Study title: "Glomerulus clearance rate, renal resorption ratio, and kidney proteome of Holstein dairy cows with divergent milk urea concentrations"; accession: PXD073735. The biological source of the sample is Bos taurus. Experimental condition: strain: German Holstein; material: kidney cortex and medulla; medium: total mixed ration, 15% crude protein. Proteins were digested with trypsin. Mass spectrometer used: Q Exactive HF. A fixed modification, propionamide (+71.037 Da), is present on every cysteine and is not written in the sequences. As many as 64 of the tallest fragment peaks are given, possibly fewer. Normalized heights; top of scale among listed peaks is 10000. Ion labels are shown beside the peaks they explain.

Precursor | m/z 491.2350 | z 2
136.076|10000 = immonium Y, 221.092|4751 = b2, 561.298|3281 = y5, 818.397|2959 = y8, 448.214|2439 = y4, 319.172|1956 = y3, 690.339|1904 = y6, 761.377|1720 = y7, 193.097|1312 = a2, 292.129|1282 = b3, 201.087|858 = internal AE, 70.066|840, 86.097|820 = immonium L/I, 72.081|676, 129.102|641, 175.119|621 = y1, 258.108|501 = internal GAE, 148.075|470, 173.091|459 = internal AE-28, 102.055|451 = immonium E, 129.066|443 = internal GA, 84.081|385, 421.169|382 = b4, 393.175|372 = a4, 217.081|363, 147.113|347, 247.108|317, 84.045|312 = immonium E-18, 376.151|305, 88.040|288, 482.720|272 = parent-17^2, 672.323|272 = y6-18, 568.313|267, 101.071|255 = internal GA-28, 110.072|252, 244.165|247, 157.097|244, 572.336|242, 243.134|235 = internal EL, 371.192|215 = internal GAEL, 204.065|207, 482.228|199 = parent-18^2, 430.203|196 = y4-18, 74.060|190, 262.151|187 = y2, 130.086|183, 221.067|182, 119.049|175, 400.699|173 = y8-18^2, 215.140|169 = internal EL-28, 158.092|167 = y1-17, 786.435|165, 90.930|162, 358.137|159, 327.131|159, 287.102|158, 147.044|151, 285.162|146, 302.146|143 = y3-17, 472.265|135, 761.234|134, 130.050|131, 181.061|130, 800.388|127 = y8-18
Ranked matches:
1. YGAELEGSR (prob. 99%)
PTMs: none | Error: -0.9 ppm | Intensity explained: 82% | Cleavages seen: 8 of 8 | Species: Bos taurus | Order taken from the database: none